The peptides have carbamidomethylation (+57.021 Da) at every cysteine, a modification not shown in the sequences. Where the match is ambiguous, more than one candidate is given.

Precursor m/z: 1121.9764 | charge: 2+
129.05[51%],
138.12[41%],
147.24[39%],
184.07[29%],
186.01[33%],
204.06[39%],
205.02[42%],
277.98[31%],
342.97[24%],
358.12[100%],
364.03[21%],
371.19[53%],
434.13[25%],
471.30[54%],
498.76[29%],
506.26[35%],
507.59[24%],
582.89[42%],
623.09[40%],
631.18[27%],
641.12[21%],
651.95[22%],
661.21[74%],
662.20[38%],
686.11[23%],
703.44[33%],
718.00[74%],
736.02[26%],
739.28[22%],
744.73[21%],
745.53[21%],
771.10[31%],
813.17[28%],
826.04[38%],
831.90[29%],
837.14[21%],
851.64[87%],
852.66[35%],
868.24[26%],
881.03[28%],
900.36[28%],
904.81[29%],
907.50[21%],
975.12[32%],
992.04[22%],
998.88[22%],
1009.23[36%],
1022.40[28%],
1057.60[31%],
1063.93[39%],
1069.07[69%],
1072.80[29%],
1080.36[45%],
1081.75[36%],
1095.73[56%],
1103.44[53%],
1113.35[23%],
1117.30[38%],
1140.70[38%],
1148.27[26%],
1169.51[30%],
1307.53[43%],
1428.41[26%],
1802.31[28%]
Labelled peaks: y3 358.12, y6 661.21, y9 1009.23, y10 1080.36, y12 1307.53, b2 277.98, y1-H2O 129.05, b5-NH3 631.18, y6 iso1 662.20
Proposed peptide: YNQQNSSNLNACMGSTDPNK
Probability correct: 0.90
PTMs: only the fixed ones
Formula: C88H139N29O36S2
Calculated mass: 2241.9379 Da
Share of listed intensity explained: 19%
Bonds covered: 6 of 19
Protein's organism: Drosophila melanogaster
Order not fixed by the main ion series: Y1-N2, Q3-N8, L9-N10, C12-G14, S15-D17, P18-K20

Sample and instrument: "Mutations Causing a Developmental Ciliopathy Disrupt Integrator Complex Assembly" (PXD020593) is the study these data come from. Organisms in this study: Drosophila melanogaster and Homo sapiens. Conditions of this sample: strain: S2. Proteolysis: trypsin. Instrument: Orbitrap Fusion. Fragments were measured at unit resolution, so match them within 0.5 m/z.